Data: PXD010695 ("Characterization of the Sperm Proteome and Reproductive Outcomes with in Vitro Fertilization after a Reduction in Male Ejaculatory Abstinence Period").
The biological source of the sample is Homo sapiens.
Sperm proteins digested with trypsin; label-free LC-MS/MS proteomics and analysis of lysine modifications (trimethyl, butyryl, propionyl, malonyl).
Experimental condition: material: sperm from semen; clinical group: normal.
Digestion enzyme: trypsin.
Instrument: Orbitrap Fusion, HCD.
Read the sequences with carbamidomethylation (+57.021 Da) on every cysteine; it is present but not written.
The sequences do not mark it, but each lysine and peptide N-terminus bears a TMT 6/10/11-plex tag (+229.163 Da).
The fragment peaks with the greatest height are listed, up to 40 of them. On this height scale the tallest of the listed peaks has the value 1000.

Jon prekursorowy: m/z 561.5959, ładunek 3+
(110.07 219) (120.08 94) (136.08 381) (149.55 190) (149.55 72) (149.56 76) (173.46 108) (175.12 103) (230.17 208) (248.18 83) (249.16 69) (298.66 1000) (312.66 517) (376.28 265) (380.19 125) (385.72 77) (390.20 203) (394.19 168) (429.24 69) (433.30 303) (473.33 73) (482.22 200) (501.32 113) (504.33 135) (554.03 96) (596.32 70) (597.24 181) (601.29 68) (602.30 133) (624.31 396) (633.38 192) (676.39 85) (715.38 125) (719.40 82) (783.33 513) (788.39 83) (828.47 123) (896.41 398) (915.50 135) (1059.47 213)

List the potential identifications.
CPHYLWDCFR (99%)

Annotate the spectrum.
imm(H) = 110.07, imm(F) = 120.08, imm(Y) = 136.08, y1 = 175.12, tag ion = 230.17, b3++ = 312.66, b1 = 390.20, b4++ = 394.19, y3 = 482.22, a3 = 596.32, y4 = 597.24, b3 = 624.31, y5 = 783.33, y6 = 896.41, y7 = 1059.47
Further peaks fit a co-eluting peptide: EQDLLSHEQK/3 at m/z 562.31, with y1 = 376.28, y2 = 504.33, b3 = 602.30, y3 = 633.38, b4 = 715.38, b5 = 828.47, b6 = 915.50